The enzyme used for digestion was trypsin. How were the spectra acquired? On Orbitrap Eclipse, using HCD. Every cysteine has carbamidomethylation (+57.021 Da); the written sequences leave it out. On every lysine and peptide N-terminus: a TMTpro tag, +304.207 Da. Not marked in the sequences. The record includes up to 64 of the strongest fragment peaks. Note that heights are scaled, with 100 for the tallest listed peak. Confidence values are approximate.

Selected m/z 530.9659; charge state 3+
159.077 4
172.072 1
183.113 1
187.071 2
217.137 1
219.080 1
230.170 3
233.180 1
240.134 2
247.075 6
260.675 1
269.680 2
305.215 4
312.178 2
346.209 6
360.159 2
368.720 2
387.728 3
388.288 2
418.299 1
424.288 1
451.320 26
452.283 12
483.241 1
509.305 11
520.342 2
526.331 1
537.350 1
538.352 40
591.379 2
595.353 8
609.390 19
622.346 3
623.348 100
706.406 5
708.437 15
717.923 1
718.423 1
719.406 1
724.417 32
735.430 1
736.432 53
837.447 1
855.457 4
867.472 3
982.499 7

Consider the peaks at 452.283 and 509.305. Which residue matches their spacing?
Observed difference: 57.022. Matching residue: glycine (G). Residue mass: 57.021.

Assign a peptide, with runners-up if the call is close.
FGNLMDASK [99%]

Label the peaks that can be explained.
159.077 -> internal-AS, 172.072 -> internal-GN, 187.071 -> internal-DA, 219.080 -> internal-MD-CO, 247.075 -> internal-MD, 260.675 -> y2-H2O^2, 269.680 -> y2^2, 305.215 -> tag ion, 360.159 -> internal-LMD, 424.288 -> a1, 451.320 -> y1, 452.283 -> b1, 509.305 -> b2, 520.342 -> y2-H2O, 538.352 -> y2, 591.379 -> y3-H2O, 595.353 -> a3, 609.390 -> y3, 623.348 -> b3, 706.406 -> y4-H2O, 708.437 -> a4, 718.423 -> b4-H2O, 719.406 -> b4-NH3, 724.417 -> y4, 736.432 -> b4, 837.447 -> y5-H2O, 855.457 -> y5, 867.472 -> b5, 982.499 -> b6

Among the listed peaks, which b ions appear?
b1, b2, b3, b4, b5 and b6.